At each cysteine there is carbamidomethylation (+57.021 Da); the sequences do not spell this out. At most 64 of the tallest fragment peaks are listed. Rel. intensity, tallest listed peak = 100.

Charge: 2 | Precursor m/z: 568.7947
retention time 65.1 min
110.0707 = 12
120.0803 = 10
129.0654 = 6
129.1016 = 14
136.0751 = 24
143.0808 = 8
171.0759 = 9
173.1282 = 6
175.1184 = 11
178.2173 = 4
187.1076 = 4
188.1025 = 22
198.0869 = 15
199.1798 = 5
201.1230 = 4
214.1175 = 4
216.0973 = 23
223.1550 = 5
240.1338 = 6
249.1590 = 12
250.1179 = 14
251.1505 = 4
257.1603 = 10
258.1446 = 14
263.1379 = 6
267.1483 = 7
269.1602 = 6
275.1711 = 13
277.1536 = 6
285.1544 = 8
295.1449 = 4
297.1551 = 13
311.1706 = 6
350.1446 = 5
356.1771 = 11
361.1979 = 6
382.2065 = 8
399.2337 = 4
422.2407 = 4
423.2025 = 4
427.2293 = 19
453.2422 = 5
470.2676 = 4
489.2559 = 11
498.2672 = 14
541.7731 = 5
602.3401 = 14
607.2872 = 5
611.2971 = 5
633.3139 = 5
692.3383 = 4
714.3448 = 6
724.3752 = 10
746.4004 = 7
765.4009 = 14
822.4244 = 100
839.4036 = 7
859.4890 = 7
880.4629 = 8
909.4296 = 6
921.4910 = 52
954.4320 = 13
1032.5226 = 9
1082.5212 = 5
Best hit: NTVGYLQWR [very strong]
Mods: none
Formula: C52H77N15O14
Error: -2.3 ppm
Matched intensity: 51%
Backbone bonds with an ion: 7 of 8
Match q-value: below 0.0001
Protein match: DnaJ homolog subfamily C member 11 (DNAJC11, Q9NVH1)
Protein positions: 265-273
Order taken from the database: N1-T2
Peak labels: immonium Y at 136.08; int TV-CO at 173.13; y1 at 175.12; a2 at 188.10; b2-H2O at 198.09; int TV at 201.12; b2 at 216.10; int TVG-H2O at 240.13; int YL-CO at 249.16; int TVG at 258.14; int YL at 277.15; b3-H2O at 297.16; y2 at 361.20; y3 at 489.26; y4 at 602.34; y5 at 765.40; y6 at 822.42; y7 at 921.49

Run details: Origin (species): Homo sapiens. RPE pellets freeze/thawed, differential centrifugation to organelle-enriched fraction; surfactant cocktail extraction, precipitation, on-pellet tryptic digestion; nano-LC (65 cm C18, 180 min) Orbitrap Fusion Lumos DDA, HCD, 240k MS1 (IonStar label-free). Proteins were digested with trypsin. The instrument was Orbitrap Fusion Lumos.